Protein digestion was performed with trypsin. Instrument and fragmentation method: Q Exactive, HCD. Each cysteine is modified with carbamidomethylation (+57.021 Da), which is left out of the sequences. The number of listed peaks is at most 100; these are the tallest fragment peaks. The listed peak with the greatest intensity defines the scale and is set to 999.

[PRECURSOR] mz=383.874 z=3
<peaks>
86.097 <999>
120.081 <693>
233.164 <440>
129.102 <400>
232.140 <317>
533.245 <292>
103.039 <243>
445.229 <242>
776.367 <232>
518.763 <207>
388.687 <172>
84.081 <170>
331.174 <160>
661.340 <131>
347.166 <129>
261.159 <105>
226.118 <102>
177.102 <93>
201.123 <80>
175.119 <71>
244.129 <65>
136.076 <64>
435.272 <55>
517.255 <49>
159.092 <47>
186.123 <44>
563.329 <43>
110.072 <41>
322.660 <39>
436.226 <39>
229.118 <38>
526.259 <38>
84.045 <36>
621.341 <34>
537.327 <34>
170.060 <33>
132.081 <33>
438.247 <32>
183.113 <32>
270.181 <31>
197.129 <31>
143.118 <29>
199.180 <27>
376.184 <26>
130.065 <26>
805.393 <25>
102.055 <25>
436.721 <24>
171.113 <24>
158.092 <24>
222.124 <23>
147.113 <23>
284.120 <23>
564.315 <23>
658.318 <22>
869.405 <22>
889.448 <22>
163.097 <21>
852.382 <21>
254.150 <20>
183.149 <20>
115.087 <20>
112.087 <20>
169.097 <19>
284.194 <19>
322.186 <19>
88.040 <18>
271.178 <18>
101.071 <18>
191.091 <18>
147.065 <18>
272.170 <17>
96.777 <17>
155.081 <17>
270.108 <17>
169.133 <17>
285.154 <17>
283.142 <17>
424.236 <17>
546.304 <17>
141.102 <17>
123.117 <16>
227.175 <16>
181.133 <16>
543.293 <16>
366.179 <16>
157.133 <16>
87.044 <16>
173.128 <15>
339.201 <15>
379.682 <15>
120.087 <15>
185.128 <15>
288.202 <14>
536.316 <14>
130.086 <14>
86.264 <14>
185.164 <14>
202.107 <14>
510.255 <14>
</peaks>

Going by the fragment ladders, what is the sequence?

Precursor at m/z 383.874 and 3+, hence neutral mass 1148.600 Da.

y ladder, starting at 19.018 for water plus a proton, read from the C-terminus:
y1 175.119: +156.101 = R
y2 232.140: +57.021 = G
y3 347.166: +115.026 = D
y4 533.245: +186.079 = W
y5 661.340: +128.095 = K
y6 776.367: +115.027 = D
y7 889.448: +113.081 = L/I
Step from the last y ion to MH+: 260.16 = a gap (could be F + L/I, in either order)

That gives [260.16 Da]LDKWDGR; these steps do not settle the rest. Each L may be isoleucine.

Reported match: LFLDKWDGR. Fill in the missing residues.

260.16 Da is LF, whose residues add up to 260.152.
Whole peptide: calculated 1148.598 Da, measured 1148.600.

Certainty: 0.99
Assignments:
  84.081 immonium K-NH3
  86.097 immonium L/I
  88.040 immonium D
  112.087 immonium R-NH3
  120.081 immonium F
  158.092 y1-NH3
  159.092 immonium W
  175.119 y1
  201.123 int LD-CO
  229.118 int LD
  232.140 y2
  233.164 a2
  244.129 int DK
  261.159 b2
  322.660 y5-NH3++
  331.174 y5++
  347.166 y3
  376.184 int FLD
  379.682 y6-H2O++
  388.687 y6++
  436.226 y7-H2O++
  436.721 y7-NH3++
  445.229 y7++
  510.255 y8-NH3++
  518.763 y8++
  533.245 y4
  543.293 int LDKW
  661.340 y5
  776.367 y6
  889.448 y7